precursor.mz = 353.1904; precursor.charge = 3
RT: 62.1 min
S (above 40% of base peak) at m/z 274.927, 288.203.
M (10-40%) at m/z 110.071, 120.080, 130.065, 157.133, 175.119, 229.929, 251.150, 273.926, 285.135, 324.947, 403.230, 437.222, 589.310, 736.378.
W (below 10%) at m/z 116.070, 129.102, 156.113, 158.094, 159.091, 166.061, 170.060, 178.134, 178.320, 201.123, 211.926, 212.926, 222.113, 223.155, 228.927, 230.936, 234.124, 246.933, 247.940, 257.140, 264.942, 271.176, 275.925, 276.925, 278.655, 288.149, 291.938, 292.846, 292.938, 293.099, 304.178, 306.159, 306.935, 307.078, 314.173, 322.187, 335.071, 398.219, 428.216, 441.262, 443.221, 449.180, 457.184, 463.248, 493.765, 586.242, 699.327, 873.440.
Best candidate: ALHFWDIR (confident, 99%)
Mods: none
Formula: C51H72N14O11
Monoisotopic mass: 1056.5505 Da
Precursor mass error: -1.1 ppm
Backbone bonds with an ion: 7 of 7
Peaks accounted for: 110.071 H immonium; 120.080 F immonium; 157.133 a2; 158.094 y1-NH3; 159.091 W immonium; 175.119 y1; 223.155 int LH-CO; 251.150 int LH; 257.140 int HF-CO; 271.176 y2-NH3; 285.135 int HF; 288.203 y2; 304.178 b3-H2O; 322.187 b3; 398.219 int LHF; 403.230 y3; 428.216 y6-H2O^2; 437.222 y6^2; 449.180 int FWD; 493.765 y7^2; 586.242 int HFWD; 589.310 y4; 736.378 y5; 873.440 y6

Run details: Species listed for the study: Yarrowia lipolytica and Rhodotorula toruloides. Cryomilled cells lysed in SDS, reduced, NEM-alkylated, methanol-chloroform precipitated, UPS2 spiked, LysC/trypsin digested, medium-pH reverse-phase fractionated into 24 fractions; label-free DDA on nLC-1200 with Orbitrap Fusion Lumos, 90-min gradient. Recorded for this sample: strain: IFO0880; material: cells; method: label-free data-dependent acquisition, Orbitrap Fusion Lumos. The digestion used trypsin. Tandem mass spectra were obtained by HCD.